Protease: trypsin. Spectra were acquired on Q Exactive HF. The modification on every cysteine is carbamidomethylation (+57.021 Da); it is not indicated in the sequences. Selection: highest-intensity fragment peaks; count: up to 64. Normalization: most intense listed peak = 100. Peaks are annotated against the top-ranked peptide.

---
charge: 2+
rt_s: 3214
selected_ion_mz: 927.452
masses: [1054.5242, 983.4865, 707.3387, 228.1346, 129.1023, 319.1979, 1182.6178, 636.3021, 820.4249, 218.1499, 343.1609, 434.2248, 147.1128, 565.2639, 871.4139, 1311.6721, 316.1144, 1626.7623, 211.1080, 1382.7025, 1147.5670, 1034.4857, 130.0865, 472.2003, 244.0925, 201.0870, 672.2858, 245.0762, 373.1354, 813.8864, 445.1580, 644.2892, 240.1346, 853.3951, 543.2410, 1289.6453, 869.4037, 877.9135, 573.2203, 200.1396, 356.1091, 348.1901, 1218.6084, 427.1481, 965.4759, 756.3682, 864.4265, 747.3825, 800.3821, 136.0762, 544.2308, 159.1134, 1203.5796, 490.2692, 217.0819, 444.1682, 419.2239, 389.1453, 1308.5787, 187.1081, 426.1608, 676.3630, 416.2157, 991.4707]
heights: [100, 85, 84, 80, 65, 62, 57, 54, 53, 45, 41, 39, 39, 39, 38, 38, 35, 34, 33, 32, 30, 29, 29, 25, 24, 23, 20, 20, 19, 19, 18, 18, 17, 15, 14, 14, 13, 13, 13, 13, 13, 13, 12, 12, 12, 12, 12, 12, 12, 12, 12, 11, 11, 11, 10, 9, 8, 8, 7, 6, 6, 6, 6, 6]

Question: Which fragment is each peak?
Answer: y(1)-H2O (129.10), y(1)-NH3 (130.09), Imm-Y (136.08), y(1) (147.11), a(2) (200.14), internal EA (201.09), b(2)-NH3 (211.11), internal DT (217.08), y(2) (218.15), b(2) (228.13), internal QD (244.09), internal DE (245.08), internal DEA (316.11), y(3) (319.20), b(3) (343.16), internal AYI (348.19), internal QDE (373.14), y(4)-H2O (416.22), y(4) (434.22), internal DEAE (445.16), b(4) (472.20), b(5) (543.24), y(5) (565.26), y(6) (636.30), a(6) (644.29), b(6) (672.29), y(7) (707.34), y(14)++ (756.37), b(7) (800.38), y(15)++ (813.89), y(8) (820.42), b(8)-H2O (853.40), y(16)-NH3++ (869.40), b(8) (871.41), y(16)++ (877.91), y(9)-H2O (965.48), y(9) (983.49), b(9) (1034.49), y(10) (1054.52), b(10) (1147.57), y(11) (1182.62), b(11) (1218.61), b(12) (1289.65), y(12) (1311.67), y(13) (1382.70), y(15) (1626.76)

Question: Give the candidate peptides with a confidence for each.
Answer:
#1 VQDEAEKAYIAAMDTAK	near certain, 99%

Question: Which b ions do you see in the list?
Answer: b2, b3, b4, b5, b6, b7, b8, b9, b10, b11 and b12.

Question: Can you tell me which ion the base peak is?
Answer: The ion at m/z 1054.5242 is y(10), corresponding to the last 10 residues (AYIAAMDTAK), charge 1+.